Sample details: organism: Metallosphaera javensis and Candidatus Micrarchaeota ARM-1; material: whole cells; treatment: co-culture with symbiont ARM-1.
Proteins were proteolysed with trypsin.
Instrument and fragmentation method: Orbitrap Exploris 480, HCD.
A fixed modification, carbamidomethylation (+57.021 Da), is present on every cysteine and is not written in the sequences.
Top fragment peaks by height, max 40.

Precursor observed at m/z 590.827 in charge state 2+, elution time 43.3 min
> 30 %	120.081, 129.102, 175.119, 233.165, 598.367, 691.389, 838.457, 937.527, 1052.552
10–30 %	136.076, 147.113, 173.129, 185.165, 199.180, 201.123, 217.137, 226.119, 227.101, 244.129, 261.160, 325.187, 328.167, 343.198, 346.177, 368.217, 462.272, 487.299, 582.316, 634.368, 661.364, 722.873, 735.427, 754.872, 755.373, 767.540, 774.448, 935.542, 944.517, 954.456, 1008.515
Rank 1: KDVFGFVVNR (0.99)
Mods: none | Chemical formula: C55H85N15O14 | Theoretical neutral mass: 1179.6400 Da | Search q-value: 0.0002 | Measured neutral mass: 1179.639 Da | Residues the ladder does not order: V7-N9
Fragment matches:
120.081,imm(F)
175.119,y(1)
226.119,b(2)-H2O
227.101,b(2)-NH3
244.129,b(2)
325.187,b(3)-H2O
343.198,b(3)
487.299,y(4)
582.316,precursor-NH3^2+
634.368,y(5)
691.389,y(6)
838.457,y(7)
937.527,y(8)
1052.552,y(9)